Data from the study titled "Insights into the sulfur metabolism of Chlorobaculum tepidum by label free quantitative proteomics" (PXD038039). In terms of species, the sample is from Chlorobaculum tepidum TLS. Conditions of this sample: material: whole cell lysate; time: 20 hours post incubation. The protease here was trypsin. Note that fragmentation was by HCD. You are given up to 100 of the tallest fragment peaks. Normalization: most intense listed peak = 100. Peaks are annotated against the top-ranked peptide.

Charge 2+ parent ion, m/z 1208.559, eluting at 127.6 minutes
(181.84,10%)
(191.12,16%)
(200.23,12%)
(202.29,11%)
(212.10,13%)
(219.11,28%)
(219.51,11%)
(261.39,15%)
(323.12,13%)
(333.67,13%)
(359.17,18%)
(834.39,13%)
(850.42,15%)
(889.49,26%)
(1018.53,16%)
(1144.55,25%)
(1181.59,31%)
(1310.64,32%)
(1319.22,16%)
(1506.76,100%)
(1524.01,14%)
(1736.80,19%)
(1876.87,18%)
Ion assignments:
- 889.49: y7
- 1018.53: y8
- 1181.59: y9
- 1310.64: y10
- 1506.76: y12
- 1736.80: y14
- 219.11: b2
- 1876.87: y16-CH4SO
- 359.17: b4-H2O
- 191.12: a2
- 212.10: internal PN
Match: AFASVGM[Oxidation]DDPVEYEVRPNYLQ
Probability: 90%
Chemical formula: C107H158N26O36S | Explained intensity: 66% | Backbone bonds with an ion: 7 of 20 | Protein match: 7-cyano-7-deazaguanine synthase (queC, Q8KF00) | Position in protein: 207-227 | Species: Chlorobaculum tepidum